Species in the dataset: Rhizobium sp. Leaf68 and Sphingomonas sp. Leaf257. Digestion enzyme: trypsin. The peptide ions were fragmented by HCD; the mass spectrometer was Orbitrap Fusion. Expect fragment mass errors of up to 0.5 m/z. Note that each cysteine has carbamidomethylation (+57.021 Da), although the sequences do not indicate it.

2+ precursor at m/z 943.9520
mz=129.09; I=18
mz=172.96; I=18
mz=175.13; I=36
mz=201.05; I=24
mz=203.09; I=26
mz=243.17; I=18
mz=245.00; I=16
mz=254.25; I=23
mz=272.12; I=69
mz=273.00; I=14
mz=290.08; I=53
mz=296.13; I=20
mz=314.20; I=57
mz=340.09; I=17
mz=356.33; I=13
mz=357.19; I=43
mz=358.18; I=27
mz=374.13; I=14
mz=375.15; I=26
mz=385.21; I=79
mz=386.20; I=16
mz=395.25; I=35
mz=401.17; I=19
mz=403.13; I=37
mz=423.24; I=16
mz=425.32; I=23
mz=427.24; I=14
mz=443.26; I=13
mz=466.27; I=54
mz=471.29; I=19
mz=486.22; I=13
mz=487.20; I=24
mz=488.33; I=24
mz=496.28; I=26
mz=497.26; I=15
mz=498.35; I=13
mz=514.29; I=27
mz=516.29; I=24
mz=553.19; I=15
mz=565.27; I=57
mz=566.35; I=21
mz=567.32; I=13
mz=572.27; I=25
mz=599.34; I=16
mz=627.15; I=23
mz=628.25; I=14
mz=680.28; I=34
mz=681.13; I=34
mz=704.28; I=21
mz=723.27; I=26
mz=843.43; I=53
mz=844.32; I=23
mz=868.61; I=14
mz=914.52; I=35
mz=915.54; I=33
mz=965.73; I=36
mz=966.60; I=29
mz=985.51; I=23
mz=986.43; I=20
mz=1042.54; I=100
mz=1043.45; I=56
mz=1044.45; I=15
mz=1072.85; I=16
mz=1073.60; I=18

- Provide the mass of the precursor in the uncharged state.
  Neutral mass = 2 × (m/z − 1.00728) = 1885.889 Da.

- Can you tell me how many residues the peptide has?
  Peptide length = 18 residues.

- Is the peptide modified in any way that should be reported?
  No, there is none to report.

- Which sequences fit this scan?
  MASLLEAEGAAYDVAGYR
How sure: near certain

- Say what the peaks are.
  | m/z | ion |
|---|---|
| 395.25 | y3 |
| 466.27 | y4 |
| 565.27 | y5 |
| 680.28 | y6 |
| 843.43 | y7 |
| 914.52 | y8 |
| 985.51 | y9 |
| 1042.54 | y10 |
| 203.09 | b2 |
| 290.08 | b3 |
| 403.13 | b4 |
| 516.29 | b5 |
| 272.12 | b3-H2O |
| 385.21 | b4-H2O |
| 375.15 | a4 |
| 488.33 | a5 |
| 175.13 | y1 or a2 |
| 386.20 | b4-H2O isotope |
| 566.35 | y5 isotope |
| 844.32 | y7 isotope |
| 1043.45 | y10 isotope |

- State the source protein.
  phosphoserine transaminase (HKX05_09055, A0A7Y7QUD0, Sphingomonas sanguinis), residues 332 to 349; number of other genes with the same peptide: 4.